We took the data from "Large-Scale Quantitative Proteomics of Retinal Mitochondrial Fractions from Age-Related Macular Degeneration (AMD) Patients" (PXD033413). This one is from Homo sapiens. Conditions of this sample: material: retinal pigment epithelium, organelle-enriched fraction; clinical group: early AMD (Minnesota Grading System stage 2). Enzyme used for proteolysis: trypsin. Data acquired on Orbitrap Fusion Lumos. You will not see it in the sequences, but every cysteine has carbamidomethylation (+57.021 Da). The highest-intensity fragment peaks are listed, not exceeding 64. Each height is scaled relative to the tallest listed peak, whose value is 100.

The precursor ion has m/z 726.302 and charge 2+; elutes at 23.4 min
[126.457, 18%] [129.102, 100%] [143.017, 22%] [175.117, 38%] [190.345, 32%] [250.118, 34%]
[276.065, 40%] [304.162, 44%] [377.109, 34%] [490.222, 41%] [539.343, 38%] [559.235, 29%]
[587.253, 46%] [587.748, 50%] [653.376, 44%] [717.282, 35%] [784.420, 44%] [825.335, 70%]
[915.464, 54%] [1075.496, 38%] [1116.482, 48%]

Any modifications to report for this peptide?
No modification to report.

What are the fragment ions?
175.117,y1 +R
539.343,y4 +VHK
653.376,y5 +N
784.420,y6 +M
915.464,y7 +M
1075.496,y8 +C
276.065,b2 +CD
377.109,b3 +T

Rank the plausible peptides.
CDTCMMNVHKR, high, 99%